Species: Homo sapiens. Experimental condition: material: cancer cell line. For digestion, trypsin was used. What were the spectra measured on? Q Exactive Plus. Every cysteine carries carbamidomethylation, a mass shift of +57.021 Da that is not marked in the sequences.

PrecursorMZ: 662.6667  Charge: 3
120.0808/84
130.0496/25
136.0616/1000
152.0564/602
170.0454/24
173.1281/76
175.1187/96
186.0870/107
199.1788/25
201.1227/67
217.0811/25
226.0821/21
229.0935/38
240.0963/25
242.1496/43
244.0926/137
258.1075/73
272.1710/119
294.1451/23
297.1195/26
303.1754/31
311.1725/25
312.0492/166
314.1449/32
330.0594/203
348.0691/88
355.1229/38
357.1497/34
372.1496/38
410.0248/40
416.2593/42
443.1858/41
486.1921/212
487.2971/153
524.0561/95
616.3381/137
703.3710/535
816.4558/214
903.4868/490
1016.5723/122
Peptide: (carb)-GQQEIQDQLSLSEALQR
Posterior probability: 0.55
Labelled peaks:
175.1187: y1
229.0935: b2
303.1754: y2
357.1497: b3
372.1496: internal-QDQ
416.2593: y3
486.1921: b4
487.2971: y4
616.3381: y5
703.3710: y6
816.4558: y7
903.4868: y8
1016.5723: y9